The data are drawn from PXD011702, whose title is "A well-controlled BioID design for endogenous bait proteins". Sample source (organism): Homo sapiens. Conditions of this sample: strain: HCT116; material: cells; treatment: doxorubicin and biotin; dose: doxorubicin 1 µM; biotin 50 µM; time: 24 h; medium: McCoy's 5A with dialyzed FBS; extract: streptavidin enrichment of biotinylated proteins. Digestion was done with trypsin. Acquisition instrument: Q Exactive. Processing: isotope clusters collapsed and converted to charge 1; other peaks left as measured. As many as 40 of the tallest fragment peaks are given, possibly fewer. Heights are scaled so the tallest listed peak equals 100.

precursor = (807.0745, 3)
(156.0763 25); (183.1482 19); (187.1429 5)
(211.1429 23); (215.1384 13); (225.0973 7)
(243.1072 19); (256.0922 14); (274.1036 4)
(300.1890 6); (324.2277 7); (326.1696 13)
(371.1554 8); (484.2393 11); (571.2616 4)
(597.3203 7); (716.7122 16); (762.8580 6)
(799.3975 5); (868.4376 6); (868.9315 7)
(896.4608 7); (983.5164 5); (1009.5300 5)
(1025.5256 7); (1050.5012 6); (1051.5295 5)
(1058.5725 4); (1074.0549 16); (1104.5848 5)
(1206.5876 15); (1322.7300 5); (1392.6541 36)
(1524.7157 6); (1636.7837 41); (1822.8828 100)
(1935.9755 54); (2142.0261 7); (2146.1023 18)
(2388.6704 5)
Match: ASDPLLSVLMWGVNHSINELSH
ID confidence: 99%
Chemical formula: C107H167N29O33S; Bond coverage: 12 of 21; Source protein: Phosphatidylinositol 5-phosphate 4-kinase type-2 alpha (PIP4K2A, P48426); Location: 33-54; Protein's organism: Homo sapiens; Peptide ends: one end was not made by the enzyme; Residues whose order the peaks leave open: A1-D3, L9-M10, G12-V13, N14-H15, S16-L20
Peaks accounted for:
(156.0763 25) (y1); (183.1482 19) (int(PL-28)); (187.1429 5) (?)
(211.1429 23) (int(PL)); (215.1384 13) (?); (225.0973 7) (y2-18)
(243.1072 19) (y2); (256.0922 14) (b3-18); (274.1036 4) (b3)
(300.1890 6) (int(LSV)); (324.2277 7) (int(PLL)); (326.1696 13) (int(DPL))
(371.1554 8) (b4); (484.2393 11) (b5); (571.2616 4) (?)
(597.3203 7) (b6); (716.7122 16) (?); (762.8580 6) (?)
(799.3975 5) (y7); (868.4376 6) (y15^2+); (868.9315 7) (y15^2+ 13C)
(896.4608 7) (?); (983.5164 5) (?); (1009.5300 5) (b10-18)
(1025.5256 7) (?); (1050.5012 6) (y9); (1051.5295 5) (?)
(1058.5725 4) (?); (1074.0549 16) (?); (1104.5848 5) (?)
(1206.5876 15) (y11); (1322.7300 5) (?); (1392.6541 36) (y12)
(1524.7157 6) (?); (1636.7837 41) (y14); (1822.8828 100) (y16)
(1935.9755 54) (y17); (2142.0261 7) (?); (2146.1023 18) (y19)
(2388.6704 5) (?)